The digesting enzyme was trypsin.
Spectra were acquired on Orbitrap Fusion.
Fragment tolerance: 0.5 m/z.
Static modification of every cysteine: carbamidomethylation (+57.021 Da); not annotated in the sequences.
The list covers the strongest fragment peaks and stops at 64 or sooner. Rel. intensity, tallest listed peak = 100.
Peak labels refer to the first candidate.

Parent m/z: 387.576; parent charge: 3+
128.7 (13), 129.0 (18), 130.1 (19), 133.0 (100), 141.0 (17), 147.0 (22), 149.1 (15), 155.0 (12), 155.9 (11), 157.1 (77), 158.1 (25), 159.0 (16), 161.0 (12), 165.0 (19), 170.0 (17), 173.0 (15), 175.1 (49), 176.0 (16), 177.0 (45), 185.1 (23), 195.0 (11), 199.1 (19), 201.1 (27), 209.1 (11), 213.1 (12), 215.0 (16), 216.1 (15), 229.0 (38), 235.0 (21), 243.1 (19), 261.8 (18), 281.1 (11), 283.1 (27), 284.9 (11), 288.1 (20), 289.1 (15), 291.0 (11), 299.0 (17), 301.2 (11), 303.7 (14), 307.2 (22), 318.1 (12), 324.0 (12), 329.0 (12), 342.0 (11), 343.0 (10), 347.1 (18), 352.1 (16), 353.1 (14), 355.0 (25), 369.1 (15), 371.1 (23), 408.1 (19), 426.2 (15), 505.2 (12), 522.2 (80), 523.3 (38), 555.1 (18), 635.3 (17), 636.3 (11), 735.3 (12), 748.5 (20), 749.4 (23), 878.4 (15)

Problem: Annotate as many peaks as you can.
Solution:
- 175.1: y1
- 288.1: y2
- 522.2: y4
- 261.8: y4^2
- 748.5: y6
- 185.1: b2
- 157.1: a2 or y1-H2O

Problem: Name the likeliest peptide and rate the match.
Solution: ALVELLPHLR - confident, 99%

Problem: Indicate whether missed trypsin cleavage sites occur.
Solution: No missed sites.

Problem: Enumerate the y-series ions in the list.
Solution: y1, y2, y4 and y6.

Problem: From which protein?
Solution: PBS lyase HEAT-like repeat (Tery_0929, Q117K0), residues 980 to 989.